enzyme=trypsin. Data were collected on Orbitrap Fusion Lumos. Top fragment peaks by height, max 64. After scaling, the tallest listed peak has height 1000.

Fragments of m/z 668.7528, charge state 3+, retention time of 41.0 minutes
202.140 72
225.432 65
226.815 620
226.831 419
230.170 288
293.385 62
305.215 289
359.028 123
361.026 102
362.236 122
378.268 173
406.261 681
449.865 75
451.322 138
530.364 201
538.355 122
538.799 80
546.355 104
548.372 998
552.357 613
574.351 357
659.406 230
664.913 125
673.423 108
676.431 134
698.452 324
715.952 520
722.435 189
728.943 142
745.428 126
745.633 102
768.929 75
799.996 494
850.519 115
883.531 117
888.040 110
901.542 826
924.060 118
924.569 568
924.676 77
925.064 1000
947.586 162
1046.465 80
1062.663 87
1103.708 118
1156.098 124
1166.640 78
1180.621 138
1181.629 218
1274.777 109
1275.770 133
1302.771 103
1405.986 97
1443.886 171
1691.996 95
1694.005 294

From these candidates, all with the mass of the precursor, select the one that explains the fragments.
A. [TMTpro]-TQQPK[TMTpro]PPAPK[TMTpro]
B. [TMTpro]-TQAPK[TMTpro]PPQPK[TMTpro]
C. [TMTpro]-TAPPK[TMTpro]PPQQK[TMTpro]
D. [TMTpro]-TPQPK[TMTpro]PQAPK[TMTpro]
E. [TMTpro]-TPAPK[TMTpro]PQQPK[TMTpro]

Option E. Matches (b and y ions) = 5 for A, 7 for B, 8 for C, 5 for D and 12 for E.

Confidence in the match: 99%
Assignments: 451.322 -> y1; 548.372 -> y2; 676.431 -> y3; 901.542 -> y5; 715.952 -> y7 2+; 799.996 -> y9 2+; 406.261 -> b1; 574.351 -> b3; 1103.708 -> b5; 552.357 -> b5 2+; 664.913 -> b7 2+; 728.943 -> b8 2+; 530.364 -> y2-H2O; 659.406 -> y3-NH3; 378.268 -> a1; 546.355 -> a3; 698.452 -> int PAPK[TMTpro]; 883.531 -> int PK[TMTpro]PQQ; 305.215 -> tag ion